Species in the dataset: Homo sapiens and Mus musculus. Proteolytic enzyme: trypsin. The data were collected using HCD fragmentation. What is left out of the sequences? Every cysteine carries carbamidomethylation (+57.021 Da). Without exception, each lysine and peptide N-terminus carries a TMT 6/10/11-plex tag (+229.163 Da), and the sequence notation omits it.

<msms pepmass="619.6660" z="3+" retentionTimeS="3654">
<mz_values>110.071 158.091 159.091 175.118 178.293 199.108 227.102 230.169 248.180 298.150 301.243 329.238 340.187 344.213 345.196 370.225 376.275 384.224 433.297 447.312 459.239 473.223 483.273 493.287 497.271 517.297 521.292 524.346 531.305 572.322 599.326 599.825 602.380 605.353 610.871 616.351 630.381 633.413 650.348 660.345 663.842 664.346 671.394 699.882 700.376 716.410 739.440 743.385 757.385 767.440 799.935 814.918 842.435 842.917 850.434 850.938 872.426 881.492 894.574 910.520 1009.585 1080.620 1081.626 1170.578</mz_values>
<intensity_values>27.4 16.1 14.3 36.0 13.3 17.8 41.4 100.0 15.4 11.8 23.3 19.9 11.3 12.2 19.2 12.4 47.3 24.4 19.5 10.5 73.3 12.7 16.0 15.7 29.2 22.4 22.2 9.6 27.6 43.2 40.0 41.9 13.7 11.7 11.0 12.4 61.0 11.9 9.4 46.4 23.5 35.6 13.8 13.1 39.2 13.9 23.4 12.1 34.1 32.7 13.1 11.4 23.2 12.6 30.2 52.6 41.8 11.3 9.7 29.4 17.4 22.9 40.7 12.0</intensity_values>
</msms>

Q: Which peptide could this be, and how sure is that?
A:
1) NDIVSARPDEWLGR 0.99

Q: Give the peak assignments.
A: 158.091 is y1-NH3; 159.091 is imm W; 175.118 is y1; 230.169 is cleaved tag; 344.213 is b1; 459.239 is b2; 493.287 is b7 2+; 531.305 is y4; 572.322 is b3; 599.326 is b9 2+; 599.825 is b9 2+ M+1; 660.345 is y5; 663.842 is b10 2+; 664.346 is b10 2+ M+1; 671.394 is b4; 699.882 is y12 2+; 757.385 is y13 2+; 872.426 is y7

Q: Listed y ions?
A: y1, y4, y5, y7, y12 and y13.

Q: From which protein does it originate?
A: Chondroitin sulfate synthase 2 (CHPF, Q8IZ52, Homo sapiens), residues 268 to 281; number of other genes with the same peptide: 1.

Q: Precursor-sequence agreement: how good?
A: Calculated m/z: 619.6654; error: +1.0 ppm.